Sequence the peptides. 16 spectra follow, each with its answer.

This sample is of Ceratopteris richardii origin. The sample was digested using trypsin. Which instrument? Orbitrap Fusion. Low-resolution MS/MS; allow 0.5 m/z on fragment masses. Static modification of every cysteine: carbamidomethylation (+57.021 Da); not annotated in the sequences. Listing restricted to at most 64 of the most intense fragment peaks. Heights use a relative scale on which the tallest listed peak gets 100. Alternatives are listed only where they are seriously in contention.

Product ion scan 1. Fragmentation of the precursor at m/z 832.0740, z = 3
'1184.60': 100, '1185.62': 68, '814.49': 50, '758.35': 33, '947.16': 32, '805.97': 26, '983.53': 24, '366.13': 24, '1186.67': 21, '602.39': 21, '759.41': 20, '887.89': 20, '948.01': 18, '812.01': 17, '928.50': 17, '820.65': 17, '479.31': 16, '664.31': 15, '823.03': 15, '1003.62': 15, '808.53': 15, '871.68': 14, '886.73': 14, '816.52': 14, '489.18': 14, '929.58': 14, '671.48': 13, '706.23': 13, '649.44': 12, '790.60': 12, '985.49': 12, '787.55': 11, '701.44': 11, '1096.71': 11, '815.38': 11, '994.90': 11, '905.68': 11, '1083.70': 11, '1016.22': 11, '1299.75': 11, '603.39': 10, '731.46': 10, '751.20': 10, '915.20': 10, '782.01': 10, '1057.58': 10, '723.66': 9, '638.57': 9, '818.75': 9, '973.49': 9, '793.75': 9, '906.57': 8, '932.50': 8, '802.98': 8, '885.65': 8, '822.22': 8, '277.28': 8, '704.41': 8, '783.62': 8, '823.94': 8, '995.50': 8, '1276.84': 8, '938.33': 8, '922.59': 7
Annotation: y4 489.18; y5 602.39; y5 M+1 603.39; y6 701.44; b15²⁺ 783.62; y14²⁺ 793.75; y17²⁺ 922.59; y8 928.50; b18²⁺ 947.16; b19²⁺ 1003.62; y9 1057.58
Assignment: SEVFSTAADNQTSVEINVLQGER
Confidence: 90%

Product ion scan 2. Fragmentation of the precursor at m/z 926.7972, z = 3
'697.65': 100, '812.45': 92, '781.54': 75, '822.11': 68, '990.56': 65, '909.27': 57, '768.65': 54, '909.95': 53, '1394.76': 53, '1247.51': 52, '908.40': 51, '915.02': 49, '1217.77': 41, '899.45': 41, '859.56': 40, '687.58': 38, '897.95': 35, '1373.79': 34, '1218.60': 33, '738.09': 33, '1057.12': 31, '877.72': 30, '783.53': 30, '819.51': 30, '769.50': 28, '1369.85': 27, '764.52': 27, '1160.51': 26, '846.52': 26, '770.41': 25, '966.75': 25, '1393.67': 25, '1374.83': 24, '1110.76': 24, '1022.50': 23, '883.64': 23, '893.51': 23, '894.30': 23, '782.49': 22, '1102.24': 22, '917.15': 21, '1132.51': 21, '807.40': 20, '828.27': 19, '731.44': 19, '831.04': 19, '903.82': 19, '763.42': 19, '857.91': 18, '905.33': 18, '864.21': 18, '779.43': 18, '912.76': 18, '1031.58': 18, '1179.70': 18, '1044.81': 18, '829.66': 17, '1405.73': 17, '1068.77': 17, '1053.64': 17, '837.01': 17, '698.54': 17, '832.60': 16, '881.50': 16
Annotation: y12²⁺ 687.58; y6 731.44; y13²⁺ 738.09; y14²⁺ 781.54; y15²⁺ 831.04; y7 846.52; y16²⁺ 859.56; b9-NH3 881.50; y18²⁺ 990.56; y20²⁺ 1068.77; b22²⁺ or y21²⁺ 1132.51; b12 1217.77; b12 M+1 1218.60; y12 1373.79; y12 M+1 1374.83; b14 1405.73
Assignment: ATDLNQGVVYGVSTPETSLDSELINR
Confidence: 90%

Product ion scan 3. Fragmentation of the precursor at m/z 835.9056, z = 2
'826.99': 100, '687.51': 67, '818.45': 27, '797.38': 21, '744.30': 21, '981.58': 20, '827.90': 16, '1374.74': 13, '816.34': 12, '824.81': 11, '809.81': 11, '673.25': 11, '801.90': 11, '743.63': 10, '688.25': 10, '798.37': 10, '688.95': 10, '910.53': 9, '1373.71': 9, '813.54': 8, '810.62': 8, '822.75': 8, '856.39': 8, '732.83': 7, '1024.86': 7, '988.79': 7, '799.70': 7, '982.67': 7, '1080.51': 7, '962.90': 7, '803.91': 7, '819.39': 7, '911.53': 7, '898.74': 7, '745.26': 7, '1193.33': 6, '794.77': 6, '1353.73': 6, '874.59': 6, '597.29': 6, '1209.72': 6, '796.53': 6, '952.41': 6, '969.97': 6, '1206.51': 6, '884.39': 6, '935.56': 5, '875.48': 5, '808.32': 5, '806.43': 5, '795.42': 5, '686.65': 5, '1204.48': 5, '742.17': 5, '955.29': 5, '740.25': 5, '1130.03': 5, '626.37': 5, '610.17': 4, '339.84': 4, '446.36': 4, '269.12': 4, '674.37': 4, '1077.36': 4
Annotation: b5-NH3 446.36; b7-NH3 673.25; b7-NH3 M+1 674.37; y6 740.25; b8-NH3 744.30; b8-NH3 M+1 745.26; y7 797.38; y7 M+1 798.37; p-H2O²⁺ 826.99; b9-H2O 856.39; b9 874.59; y8 910.53; y9 981.58; y9 M+1 982.67; y10 1080.51
Assignment: GNGYAQVAIGTDDVYK
Confidence: 90%

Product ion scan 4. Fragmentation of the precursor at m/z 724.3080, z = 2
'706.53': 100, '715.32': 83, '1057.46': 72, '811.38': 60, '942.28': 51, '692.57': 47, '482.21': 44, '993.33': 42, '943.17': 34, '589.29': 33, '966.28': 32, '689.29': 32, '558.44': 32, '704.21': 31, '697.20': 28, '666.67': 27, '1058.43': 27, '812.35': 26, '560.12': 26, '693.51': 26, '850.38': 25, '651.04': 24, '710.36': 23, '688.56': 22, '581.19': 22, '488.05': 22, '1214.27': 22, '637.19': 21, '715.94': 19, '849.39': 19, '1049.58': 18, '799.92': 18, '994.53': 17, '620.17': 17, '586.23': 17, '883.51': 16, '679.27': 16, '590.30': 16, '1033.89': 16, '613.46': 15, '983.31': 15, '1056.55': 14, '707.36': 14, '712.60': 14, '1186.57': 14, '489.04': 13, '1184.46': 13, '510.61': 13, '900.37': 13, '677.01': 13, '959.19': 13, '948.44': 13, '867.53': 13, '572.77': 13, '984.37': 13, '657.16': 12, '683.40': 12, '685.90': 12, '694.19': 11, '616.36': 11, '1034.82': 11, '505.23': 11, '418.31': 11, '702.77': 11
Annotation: y4 482.21; y5 581.19; b6 637.19; y6 710.36; p-H2O²⁺ 715.32; y7 811.38; y7 M+1 812.35; b8-H2O 849.39; y8 942.28; y8 M+1 943.17; b9-H2O 948.44; b9 966.28; y9 1057.46; y9 M+1 1058.43
Assignment: FDGADMTEVTM(ox)SK
Confidence: 99%

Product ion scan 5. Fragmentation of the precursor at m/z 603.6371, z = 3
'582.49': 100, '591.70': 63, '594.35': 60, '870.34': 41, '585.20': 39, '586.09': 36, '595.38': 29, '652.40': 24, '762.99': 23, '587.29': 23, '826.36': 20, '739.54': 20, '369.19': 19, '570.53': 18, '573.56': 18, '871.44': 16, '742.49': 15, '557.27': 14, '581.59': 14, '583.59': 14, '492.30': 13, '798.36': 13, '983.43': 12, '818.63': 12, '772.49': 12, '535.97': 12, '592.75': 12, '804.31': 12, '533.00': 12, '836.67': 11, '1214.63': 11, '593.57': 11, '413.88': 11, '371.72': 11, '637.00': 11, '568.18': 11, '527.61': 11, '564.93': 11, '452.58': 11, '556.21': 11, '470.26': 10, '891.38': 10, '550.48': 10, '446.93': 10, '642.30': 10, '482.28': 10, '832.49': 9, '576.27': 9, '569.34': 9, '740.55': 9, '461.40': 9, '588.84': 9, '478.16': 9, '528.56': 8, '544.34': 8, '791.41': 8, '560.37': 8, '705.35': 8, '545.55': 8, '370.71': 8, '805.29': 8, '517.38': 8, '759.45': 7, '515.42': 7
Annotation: y3 369.19; y7²⁺ 370.71; y8²⁺ 413.88; y9²⁺ 470.26; y4 482.28; b8²⁺ 492.30; b9²⁺ 535.97; y5 595.38; b5 or y12²⁺ 642.30; y6 652.40; y7 739.54; y7 M+1 740.55; y14²⁺ 762.99; y8 826.36; y15²⁺ 836.67; b7 870.34; b7 M+1 871.44; b8 983.43; b11 1214.63
Assignment: HM(ox)ELDLDLSSGLLGHR
Confidence: 99%

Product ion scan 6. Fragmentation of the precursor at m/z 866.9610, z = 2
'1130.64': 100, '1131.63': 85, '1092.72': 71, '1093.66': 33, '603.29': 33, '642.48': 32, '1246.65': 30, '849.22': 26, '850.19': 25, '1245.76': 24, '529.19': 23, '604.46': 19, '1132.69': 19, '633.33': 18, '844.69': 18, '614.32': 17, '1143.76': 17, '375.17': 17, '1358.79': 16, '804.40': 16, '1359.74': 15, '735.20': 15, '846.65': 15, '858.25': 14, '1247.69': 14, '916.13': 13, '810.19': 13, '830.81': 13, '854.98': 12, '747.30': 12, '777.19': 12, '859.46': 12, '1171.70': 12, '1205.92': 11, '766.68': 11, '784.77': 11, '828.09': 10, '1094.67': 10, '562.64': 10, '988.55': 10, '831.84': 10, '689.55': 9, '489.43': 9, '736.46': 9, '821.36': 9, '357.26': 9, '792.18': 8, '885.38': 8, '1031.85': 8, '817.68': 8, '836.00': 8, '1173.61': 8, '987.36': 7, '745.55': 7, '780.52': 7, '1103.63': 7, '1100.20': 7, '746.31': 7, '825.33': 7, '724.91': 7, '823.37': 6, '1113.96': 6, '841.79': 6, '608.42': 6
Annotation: b3-H2O 357.26; b3 375.17; b5 603.29; y6 633.33; y15²⁺ 817.68; p-H2O²⁺ 858.25; y8 859.46; y11 1130.64; y11 M+1 1131.63; b11 1171.70; y12 1245.76; y13 1358.79; y13 M+1 1359.74
Assignment: VFQLDPSSILAQESAK
Confidence: 99%

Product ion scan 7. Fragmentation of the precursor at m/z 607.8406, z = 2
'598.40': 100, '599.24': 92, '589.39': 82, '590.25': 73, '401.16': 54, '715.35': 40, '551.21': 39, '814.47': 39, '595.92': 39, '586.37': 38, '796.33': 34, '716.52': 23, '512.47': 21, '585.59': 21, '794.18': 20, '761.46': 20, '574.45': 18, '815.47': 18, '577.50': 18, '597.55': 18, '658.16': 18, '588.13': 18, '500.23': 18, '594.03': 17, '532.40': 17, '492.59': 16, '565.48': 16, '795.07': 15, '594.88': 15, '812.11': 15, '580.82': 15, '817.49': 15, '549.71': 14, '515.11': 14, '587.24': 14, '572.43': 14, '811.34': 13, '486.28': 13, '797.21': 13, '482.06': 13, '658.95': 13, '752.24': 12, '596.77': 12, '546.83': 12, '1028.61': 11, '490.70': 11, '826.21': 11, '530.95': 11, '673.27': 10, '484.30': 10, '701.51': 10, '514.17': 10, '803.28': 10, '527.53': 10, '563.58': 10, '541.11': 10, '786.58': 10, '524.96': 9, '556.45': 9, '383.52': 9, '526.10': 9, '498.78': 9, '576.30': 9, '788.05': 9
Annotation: y3 or b4 401.16; b5 500.23; y4 514.17; y6 658.16; y7 715.35; y7 M+1 716.52; y8 814.47; y8 M+1 815.47; y10 1028.61
Assignment: SVTIVGGSIPER
Confidence: 99%

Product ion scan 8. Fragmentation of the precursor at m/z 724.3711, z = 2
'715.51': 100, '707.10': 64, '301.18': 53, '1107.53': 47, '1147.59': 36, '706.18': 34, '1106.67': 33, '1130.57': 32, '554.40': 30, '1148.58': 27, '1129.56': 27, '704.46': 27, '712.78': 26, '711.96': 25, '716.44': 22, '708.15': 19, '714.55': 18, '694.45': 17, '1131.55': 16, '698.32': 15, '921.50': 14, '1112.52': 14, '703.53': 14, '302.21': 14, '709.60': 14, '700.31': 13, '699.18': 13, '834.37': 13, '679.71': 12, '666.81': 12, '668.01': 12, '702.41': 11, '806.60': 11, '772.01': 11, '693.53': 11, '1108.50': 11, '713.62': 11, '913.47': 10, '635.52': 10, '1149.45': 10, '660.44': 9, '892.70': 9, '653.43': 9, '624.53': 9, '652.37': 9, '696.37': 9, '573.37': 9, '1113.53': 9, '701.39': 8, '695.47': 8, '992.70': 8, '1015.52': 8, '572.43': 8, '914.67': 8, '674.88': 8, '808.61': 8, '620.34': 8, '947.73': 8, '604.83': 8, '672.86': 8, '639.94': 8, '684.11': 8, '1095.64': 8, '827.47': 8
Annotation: y3 301.18; y6 572.43; y7-NH3 702.41; p-H2O²⁺ 715.51; y8 806.60; y10 1106.67; b11-H2O 1129.56; b11-NH3 1130.57; b11-NH3 M+1 1131.55; b11 1147.59; b11 M+1 1148.58
Assignment: GNGIWNSFASIPGK
Confidence: 90%

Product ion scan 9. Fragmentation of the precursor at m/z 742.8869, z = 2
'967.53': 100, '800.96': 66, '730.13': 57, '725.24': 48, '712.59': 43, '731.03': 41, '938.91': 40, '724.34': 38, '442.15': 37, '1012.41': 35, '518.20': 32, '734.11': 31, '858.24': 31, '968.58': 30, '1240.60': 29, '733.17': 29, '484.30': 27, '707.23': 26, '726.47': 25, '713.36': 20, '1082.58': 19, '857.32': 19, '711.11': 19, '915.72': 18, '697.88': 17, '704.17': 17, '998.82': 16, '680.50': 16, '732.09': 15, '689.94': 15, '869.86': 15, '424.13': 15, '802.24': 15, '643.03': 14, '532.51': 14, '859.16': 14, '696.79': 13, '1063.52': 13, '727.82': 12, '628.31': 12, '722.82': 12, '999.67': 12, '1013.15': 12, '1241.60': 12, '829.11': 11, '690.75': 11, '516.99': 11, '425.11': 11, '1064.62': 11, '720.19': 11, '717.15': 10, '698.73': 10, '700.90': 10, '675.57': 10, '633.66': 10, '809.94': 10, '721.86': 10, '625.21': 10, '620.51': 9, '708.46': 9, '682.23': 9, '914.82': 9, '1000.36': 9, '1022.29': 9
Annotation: y9²⁺ 484.30; b5 518.20; p-H2O²⁺ 734.11; y9 967.53; y9 M+1 968.58; y10 1082.58; y12 1240.60; y12 M+1 1241.60
Assignment: IMSADPPDVVEALK
Confidence: 90%

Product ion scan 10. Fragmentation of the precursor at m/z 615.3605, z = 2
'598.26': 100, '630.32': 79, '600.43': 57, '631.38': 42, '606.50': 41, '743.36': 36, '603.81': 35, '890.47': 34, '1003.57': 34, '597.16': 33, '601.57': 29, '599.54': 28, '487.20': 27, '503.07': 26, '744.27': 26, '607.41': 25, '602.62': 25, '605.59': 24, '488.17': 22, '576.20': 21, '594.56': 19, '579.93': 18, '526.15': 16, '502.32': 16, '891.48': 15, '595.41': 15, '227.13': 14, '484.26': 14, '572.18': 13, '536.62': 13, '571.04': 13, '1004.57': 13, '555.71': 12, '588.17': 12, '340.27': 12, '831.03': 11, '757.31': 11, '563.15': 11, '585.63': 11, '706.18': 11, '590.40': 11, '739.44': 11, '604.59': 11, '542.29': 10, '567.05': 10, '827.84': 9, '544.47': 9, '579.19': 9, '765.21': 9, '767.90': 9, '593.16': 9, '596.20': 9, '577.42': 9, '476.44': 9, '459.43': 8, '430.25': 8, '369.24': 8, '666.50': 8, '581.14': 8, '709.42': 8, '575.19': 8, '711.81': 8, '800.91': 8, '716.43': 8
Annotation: b2 227.13; b3 340.27; a4 459.43; b4 487.20; y8²⁺ 502.32; b5 600.43; b5 M+1 601.57; p-H2O²⁺ 606.50; y5 630.32; y5 M+1 631.38; y6 743.36; y7 890.47; y7 M+1 891.48; y8 1003.57; y8 M+1 1004.57
Assignment: LLIFIPEEQK
Confidence: 90%

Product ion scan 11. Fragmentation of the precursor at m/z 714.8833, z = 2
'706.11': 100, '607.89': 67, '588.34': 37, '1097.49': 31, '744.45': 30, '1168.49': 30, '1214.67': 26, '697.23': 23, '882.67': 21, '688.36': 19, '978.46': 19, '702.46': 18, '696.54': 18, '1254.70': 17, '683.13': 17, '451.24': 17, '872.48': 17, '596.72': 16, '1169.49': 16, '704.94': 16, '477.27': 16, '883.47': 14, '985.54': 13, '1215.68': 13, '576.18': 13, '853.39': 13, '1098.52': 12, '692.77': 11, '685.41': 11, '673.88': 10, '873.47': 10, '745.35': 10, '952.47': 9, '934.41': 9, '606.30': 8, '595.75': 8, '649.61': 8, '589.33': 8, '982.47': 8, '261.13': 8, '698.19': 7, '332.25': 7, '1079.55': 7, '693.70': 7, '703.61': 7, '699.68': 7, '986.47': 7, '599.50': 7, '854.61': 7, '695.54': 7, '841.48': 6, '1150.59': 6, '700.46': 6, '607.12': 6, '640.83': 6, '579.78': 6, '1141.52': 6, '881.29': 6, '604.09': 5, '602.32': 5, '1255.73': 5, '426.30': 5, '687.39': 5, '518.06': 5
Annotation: b5-H2O 426.30; y3 451.24; y4 588.34; y4 M+1 589.33; y11²⁺ 607.89; b7 685.41; y5 687.39; p-H2O²⁺ 706.11; y6 744.45; y6 M+1 745.35; b9 841.48; y7 872.48; y7 M+1 873.47; b10 978.46; y8 985.54; y8 M+1 986.47; b11 1141.52; y11 1214.67; y11 M+1 1215.68; b12 1254.70; b12 M+1 1255.73
Assignment: TIGGDLQGVHYIR
Confidence: 99%

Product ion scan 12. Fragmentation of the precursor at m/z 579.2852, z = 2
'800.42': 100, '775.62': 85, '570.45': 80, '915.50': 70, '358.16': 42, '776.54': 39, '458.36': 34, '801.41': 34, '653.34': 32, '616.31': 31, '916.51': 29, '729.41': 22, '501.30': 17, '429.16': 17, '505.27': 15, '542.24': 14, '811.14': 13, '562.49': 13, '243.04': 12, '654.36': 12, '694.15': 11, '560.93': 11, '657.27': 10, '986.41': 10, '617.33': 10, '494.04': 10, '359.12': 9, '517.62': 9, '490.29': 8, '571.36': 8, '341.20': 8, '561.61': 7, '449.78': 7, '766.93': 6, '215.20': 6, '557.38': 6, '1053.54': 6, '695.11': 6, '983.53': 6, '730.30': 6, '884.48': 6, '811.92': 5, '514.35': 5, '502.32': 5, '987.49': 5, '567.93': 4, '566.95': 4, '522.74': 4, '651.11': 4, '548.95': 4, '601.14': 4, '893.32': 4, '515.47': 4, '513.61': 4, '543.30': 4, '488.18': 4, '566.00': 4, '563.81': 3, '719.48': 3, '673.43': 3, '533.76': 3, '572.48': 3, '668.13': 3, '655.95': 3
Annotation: b3-NH3 341.20; b3 358.16; b3 M+1 359.12; b4-NH3 488.18; y4 490.29; y7²⁺ 494.04; b4 505.27; p-H2O²⁺ 570.45; y5 653.34; y5 M+1 654.36; b5 668.13; y6 800.42; y6 M+1 801.41; b7-NH3 893.32; y7 986.41; y7 M+1 987.49
Assignment: NGWFYELTK
Confidence: 99%

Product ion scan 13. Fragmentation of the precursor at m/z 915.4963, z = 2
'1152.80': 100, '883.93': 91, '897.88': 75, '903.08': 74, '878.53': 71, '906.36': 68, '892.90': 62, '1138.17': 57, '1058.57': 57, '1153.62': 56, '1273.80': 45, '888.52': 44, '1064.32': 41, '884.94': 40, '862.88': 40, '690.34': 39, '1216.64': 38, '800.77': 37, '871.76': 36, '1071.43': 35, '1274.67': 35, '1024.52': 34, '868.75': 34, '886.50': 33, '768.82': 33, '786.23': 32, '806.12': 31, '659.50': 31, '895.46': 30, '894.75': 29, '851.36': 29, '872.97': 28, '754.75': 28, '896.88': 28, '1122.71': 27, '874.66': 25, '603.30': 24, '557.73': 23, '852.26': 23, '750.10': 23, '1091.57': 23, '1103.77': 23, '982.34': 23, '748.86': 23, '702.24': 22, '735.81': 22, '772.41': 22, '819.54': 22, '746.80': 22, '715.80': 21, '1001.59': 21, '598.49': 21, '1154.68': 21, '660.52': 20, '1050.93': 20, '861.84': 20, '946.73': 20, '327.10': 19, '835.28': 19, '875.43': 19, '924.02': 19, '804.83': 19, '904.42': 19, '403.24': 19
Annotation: y5 603.30; y6 690.34; b8 772.41; y8 904.42; p-H2O²⁺ 906.36; y9 1001.59; y10 1058.57; y12 1216.64; y13 1273.80; y13 M+1 1274.67
Assignment: VLDTQGGTGPTISTLELK
Confidence: 90%

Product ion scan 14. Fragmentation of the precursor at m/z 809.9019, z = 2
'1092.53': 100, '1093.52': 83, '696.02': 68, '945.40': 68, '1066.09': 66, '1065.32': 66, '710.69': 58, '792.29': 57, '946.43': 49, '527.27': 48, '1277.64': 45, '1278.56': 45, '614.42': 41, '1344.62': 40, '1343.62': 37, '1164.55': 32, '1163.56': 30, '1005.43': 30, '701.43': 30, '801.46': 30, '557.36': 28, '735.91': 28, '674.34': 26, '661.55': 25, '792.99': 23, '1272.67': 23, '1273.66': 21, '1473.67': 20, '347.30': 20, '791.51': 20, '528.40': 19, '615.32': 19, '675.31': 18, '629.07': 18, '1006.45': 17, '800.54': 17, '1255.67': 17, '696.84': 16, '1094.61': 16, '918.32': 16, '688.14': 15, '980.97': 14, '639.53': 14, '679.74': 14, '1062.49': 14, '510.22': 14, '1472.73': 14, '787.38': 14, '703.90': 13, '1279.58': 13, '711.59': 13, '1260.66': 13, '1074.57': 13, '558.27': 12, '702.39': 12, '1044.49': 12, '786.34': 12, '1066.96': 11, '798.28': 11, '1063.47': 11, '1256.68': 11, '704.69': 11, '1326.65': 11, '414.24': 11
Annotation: y3 347.30; b5-NH3 510.22; b5 527.27; b5 M+1 528.40; y5 557.36; y5 M+1 558.27; y6 614.42; y6 M+1 615.32; y12²⁺ 639.53; b6 674.34; y13²⁺ 696.02; y7 701.43; y7 M+1 702.39; b7-NH3 786.34; b8 918.32; y9 945.40; y9 M+1 946.43; b9 1005.43; b9 M+1 1006.45; b10-H2O 1044.49; b10 1062.49; b10 M+1 1063.47; y10 1092.53; y10 M+1 1093.52; y11 1163.56; b12-NH3 1255.67; b12-NH3 M+1 1256.68; b12 1272.67; b12 M+1 1273.66; y12 1277.64; y12 M+1 1278.56; b13-NH3 1326.65; b13 1343.62; b14 1472.73
Assignment: DIINAFEDSGPLAEK
Confidence: 99%

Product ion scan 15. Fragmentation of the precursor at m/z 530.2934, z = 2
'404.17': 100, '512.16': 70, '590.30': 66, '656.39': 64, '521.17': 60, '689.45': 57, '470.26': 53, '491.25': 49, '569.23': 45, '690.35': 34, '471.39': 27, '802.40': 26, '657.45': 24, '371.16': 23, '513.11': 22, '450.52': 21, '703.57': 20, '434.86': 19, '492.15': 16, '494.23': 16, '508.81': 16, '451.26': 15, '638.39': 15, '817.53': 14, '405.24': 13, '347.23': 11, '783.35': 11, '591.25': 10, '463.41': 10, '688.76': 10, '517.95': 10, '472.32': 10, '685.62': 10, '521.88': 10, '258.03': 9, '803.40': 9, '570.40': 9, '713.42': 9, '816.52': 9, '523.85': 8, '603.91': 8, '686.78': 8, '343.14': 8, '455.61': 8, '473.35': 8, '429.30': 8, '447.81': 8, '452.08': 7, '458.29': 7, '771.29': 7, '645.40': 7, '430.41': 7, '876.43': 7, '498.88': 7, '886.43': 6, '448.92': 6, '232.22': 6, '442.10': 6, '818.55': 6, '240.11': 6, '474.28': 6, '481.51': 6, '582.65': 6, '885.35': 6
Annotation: y2 232.22; b3-H2O 240.11; b3 258.03; a4 343.14; y3 347.23; b4 371.16; y4 404.17; y4 M+1 405.24; y9²⁺ 458.29; b5 470.26; y5 491.25; y5 M+1 492.15; p-H2O²⁺ 521.17; b6 569.23; b6 M+1 570.40; y6 590.30; y6 M+1 591.25; b7-H2O 638.39; b7 656.39; b7 M+1 657.45; y7 689.45; y7 M+1 690.35; b8 713.42; y8 802.40; y8 M+1 803.40; b10 885.35
Assignment: GSIIVVSGDGR
Confidence: 99%

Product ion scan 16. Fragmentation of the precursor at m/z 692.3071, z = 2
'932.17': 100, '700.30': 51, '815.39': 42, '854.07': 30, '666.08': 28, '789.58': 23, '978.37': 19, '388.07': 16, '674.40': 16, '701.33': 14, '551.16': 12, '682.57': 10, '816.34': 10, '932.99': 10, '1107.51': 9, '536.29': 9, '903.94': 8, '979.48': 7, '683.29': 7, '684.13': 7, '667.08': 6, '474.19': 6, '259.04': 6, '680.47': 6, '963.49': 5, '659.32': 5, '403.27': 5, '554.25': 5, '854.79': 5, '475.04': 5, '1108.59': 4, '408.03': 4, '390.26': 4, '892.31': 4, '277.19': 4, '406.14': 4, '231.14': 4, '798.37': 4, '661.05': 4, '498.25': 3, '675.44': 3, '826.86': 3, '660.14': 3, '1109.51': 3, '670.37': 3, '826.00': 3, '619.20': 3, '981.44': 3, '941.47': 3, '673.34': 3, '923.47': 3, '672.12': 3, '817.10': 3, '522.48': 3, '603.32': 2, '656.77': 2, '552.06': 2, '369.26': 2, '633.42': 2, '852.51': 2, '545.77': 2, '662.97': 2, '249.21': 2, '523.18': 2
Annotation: b2-H2O 259.04; b2 277.19; b3-H2O 388.07; y3 403.27; b3 406.14; y4 474.19; b4-H2O 551.16; b4-H2O M+1 552.06; y9²⁺ 554.25; y5 603.32; b5-H2O 666.08; b5-H2O M+1 667.08; y6 700.30; y6 M+1 701.33; y7-NH3 798.37; y7 815.39; y7 M+1 816.34; b7-H2O 892.31; y8 978.37; y8 M+1 979.48; b8 981.44; y9 1107.51; y9 M+1 1108.59
Assignment: EFEYDPEAQQK
Confidence: 99%